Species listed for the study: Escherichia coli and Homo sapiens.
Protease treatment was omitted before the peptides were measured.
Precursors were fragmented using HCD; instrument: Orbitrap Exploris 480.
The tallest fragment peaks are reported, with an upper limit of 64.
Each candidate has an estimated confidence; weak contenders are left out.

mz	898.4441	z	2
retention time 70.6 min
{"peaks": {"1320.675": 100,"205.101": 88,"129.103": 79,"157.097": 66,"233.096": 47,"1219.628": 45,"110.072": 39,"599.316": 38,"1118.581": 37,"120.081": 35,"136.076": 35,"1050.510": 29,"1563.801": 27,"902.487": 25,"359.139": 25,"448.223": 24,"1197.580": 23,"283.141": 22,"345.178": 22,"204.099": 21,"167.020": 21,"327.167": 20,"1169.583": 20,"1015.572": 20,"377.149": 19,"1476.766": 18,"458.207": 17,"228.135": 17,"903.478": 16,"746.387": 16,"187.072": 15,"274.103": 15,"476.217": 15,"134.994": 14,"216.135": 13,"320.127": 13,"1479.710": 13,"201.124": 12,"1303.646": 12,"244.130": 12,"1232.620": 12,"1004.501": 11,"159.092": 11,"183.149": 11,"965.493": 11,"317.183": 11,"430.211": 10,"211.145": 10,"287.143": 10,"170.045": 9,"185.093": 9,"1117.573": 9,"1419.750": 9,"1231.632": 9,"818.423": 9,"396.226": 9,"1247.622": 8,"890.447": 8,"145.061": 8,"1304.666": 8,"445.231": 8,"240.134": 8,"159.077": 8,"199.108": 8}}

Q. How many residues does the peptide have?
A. Number of residues: 17.

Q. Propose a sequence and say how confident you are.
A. TMSGVTTCLRFPGQLNA
Match probability: 99%

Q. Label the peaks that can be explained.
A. y_2 +NA (204.099), y_3 +L (317.183), y_6 +PGQ (599.316), y_7 +F (746.387), y_8 +R (902.487), y_9 +L (1015.572), y_10 +C (1118.581), y_11 +T (1219.628), y_12 +T (1320.675), y_13 +V (1419.750), y_14 +G (1476.766), y_15 +S (1563.801), b_2 +TM (233.096), b_3 +S (320.127), b_4 +G (377.149), b_5 +V (476.217), b_10 (1050.510), b_11 +F (1197.580), b_14 +PGQ (1479.710), y_2-NH3 (187.072), y_12-NH3 (1303.646), b_4-H2O (359.139), b_5-H2O (458.207), a_2 (205.101), a_5 (448.223), a_11 (1169.583), GV-CO internal (129.103), SG internal (145.061), GV internal (157.097), VT internal (201.124), LN internal (228.135), SGV internal (244.130), PGQ internal (283.141), SGVT internal (345.178), PGQL internal (396.226), FPGQ internal (430.211), imm. F (120.081)